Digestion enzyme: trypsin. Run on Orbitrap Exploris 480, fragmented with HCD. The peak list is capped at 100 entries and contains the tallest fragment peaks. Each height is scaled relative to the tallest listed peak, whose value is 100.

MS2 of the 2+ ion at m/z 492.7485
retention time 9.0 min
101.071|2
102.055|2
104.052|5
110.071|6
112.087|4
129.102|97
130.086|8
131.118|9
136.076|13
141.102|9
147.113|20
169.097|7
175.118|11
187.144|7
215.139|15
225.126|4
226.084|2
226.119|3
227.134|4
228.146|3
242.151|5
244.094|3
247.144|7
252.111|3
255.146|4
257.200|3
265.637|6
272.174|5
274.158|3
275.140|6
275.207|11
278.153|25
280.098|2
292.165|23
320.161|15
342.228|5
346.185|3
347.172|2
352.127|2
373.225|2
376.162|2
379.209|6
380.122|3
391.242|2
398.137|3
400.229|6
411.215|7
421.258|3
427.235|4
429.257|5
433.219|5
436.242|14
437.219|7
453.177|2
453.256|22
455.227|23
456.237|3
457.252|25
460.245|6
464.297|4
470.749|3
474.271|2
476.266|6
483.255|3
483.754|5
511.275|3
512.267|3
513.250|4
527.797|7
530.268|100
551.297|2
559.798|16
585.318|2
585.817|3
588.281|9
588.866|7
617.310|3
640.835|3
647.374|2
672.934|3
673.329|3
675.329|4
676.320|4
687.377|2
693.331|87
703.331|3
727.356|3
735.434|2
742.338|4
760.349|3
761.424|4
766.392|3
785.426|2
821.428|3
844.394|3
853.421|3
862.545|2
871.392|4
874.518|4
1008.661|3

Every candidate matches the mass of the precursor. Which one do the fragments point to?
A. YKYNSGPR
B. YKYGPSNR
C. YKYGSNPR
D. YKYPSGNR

Chosen: D (YKYPSGNR).

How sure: 0.99
Peak labels: y1+ 175.118; y3+ 346.185; y4+ 433.219; y5+ 530.268; y5++ 265.637; y6+ 693.331; y6++ 347.172; y7+ 821.428; y7++ 411.215; b2+ 292.165; b3+ 455.227; b5++ 320.161; y5-H2O+ 512.267; y5-NH3+ 513.250; y6-H2O+ 675.329; b2-H2O+ 274.158; b2-NH3+ 275.140; b3-H2O+ 437.219; a3+ 427.235; R-NH3 immonium 112.087; Y immonium 136.076